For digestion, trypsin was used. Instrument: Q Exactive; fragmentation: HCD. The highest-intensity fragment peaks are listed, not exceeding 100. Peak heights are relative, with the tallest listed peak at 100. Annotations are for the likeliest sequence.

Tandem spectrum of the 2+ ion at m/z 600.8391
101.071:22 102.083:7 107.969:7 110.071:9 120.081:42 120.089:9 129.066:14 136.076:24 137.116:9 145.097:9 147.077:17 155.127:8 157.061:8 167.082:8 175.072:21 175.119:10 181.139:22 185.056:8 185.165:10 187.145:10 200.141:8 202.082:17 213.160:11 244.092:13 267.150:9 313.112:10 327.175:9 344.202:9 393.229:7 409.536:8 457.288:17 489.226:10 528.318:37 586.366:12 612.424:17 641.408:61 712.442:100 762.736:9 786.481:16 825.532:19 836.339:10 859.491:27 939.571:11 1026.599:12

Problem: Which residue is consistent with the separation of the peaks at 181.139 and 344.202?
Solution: It works out to 163.063, which fits tyrosine (Y) (residue mass 163.063).

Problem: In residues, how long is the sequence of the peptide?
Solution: It contains 11 residues.

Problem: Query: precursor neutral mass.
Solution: It is 1199.664 Da, since (m/z − 1.00728) × 2 gives that value.

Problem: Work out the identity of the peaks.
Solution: 181.139 -> y1; 344.202 -> y2; 457.288 -> y3; 528.318 -> y4; 641.408 -> y5; 712.442 -> y6; 825.532 -> y7; 939.571 -> y8; 1026.599 -> y9; 175.072 -> b2; 489.226 -> b5; 327.175 -> y2-NH3; 157.061 -> b2-H2O; 244.092 -> b3-H2O; 147.077 -> a2; 202.082 -> internal-SN; 136.076 -> Y immonium

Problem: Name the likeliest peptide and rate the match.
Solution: SSSNLALALYR(+6.02)
P(correct): 0.99
Alternative assignments: none

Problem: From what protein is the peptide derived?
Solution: Carboxypeptidase D (CPD, O75976), residues 922 to 932.

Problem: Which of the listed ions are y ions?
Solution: y1, y2, y3, y4, y5, y6, y7, y8 and y9.

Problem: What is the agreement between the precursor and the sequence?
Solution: Error in ppm: +2.6 (calculated m/z 600.8376).